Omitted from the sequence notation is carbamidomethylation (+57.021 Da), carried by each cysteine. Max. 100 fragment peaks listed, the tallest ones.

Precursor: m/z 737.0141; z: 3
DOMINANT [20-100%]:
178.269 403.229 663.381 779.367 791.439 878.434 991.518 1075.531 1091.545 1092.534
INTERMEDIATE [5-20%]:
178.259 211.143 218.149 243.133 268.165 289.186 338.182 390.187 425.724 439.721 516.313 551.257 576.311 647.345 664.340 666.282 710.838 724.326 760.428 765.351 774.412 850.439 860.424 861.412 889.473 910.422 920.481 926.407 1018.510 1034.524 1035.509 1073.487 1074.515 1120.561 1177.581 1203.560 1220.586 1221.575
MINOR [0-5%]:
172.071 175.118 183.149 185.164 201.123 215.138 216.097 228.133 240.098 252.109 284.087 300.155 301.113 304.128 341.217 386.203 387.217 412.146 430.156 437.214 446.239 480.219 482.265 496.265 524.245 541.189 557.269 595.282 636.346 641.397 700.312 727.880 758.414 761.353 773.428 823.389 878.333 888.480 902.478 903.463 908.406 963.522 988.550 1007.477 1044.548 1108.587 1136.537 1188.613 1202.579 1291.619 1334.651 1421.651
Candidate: GPVSETEPEPLYSVEAADYR - 0.90
Modified residues: none
Mass error: -0.8 ppm
Bonds covered: 10 of 19
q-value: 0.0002
Source protein: Cortactin (CTTN, A0A2I3LQF0)
Position in protein: 398-417
Residues the ladder does not order: G1-E7, P8-E9, P10-L11, A17-D18
Peaks accounted for: y1 at 175.118, y2 at 338.182, y4 at 524.245, y5 at 595.282, b7 at 700.312, y6 at 724.326, y7 at 823.389, y8 at 910.422, b9 at 926.407, y9 at 1073.487, b11 at 1136.537
Likely co-fragmented peptide: LGEHNIDVLEGNEQFINAAK (3+, m/z 737.70): y2 at 218.149, y3 at 289.186, b3 at 300.155, y4 at 403.229, b4 at 437.214, y5 at 516.313, b5 at 551.257, y6 at 663.381, b6 at 664.340, b7 at 779.367, y7 at 791.439, b8 at 878.434, y8 at 920.481, b9 at 991.518, y9 at 1034.524, y10 at 1091.545, b10 at 1120.561, b11 at 1177.581, y11 at 1220.586, b12 at 1291.619

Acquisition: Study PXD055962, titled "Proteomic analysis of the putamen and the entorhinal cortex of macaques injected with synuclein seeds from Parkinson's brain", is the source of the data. Experimental condition: organism: Papio (baboon). Enzyme used for proteolysis: trypsin. Measured on Orbitrap Fusion Lumos (HCD).